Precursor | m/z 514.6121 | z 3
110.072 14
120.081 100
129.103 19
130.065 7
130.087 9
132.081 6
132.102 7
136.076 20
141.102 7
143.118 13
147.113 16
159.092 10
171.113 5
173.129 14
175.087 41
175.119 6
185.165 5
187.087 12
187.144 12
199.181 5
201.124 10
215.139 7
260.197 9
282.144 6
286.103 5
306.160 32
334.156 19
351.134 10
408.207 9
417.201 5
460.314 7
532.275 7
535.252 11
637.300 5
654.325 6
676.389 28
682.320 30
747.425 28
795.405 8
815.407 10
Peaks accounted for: y1 +K 147.113, y2 +I 260.197, y3²⁺ +L 187.144, y4 +S 460.314, y6 +SE 676.389, y7 +A 747.425, b4 535.252, b5 +F 682.320, b6 +L 795.405, y1-H2O 129.103, y1-NH3 130.087, a5 654.325, internal-SL-CO 173.129, internal-SL 201.124, internal-SESL 417.201, imm. F 120.081, imm. Y 136.076
Possible peptides:
1. KYD(cam)AFLASESLIK (prob. 30%)
2. (cam)-KYDAFLASESLIK (prob. 25%)
The fragments leave the site open.

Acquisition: Taxon: Mus musculus. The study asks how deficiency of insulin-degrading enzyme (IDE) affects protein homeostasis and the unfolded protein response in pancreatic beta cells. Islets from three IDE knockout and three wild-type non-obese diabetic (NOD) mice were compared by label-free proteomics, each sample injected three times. Experimental condition: strain: NOD; material: pancreatic islets. Protease: trypsin. Instrument of acquisition: timsTOF. Multiply charged fragments may be listed at their singly charged m/z, since the data were charge-deconvoluted.